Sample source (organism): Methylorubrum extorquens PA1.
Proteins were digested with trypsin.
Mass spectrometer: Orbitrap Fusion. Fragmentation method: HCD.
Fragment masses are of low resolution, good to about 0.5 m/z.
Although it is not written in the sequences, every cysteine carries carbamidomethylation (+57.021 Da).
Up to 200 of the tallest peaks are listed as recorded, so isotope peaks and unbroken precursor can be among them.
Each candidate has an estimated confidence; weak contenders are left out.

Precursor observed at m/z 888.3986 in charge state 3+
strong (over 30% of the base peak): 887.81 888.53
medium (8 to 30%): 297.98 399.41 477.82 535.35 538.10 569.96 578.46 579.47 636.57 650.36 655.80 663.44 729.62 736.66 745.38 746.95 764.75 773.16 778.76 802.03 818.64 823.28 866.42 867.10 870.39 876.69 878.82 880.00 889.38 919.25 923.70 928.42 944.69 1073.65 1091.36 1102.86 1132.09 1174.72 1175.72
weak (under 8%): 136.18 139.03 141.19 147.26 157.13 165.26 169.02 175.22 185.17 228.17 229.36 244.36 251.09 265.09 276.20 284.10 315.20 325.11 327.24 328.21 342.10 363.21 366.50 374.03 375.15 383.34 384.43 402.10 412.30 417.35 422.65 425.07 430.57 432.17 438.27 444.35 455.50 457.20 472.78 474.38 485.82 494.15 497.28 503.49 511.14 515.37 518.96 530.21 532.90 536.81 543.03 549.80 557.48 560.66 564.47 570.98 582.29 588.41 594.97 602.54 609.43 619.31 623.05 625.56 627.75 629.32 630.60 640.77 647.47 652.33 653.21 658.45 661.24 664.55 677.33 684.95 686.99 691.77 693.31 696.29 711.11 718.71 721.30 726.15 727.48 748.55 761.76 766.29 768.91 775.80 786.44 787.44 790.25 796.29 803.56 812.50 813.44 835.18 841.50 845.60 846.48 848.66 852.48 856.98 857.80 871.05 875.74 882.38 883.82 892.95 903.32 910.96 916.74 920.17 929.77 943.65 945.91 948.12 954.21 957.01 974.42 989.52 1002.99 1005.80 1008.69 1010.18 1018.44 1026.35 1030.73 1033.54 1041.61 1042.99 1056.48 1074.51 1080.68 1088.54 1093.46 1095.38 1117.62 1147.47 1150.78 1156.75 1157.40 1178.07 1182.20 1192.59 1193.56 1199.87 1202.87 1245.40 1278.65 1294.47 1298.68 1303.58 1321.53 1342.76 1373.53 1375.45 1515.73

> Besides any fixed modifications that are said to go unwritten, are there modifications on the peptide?
Nope.

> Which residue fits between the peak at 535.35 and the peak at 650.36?
The residue mass of aspartate (D) is 115.03, which matches the gap of 115.01.

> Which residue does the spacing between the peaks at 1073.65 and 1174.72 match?
Gap 101.07: threonine (T), residue mass 101.05.

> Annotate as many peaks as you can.
y1 (175.22), y2 (276.20), y3 (375.15), y4 (535.35), y5 (650.36), y6 (813.44), y7 (928.42), y8 (1091.36), y9 (1192.59), y10 (1321.53), y12^2 (745.38), y18^2 (1080.68), b3 (417.35), b7 (841.50), b9 (1073.65), b10 (1174.72), b11^2 (636.57), b12 (1342.76), b13^2 (736.66), imm. Y (136.18), b9 M+1 (1074.51)

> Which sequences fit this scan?
IRFSYSSMTTPAETYDYDCVTR [0.99]

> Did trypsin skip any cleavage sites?
Total missed: 1 (after R2).

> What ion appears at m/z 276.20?
The signal at m/z 276.20 is annotated y2: the last 2 residues (TR), charge 1+.

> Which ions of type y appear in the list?
y1, y2, y3, y4, y5, y6, y7, y8, y9, y10, y12 and y18.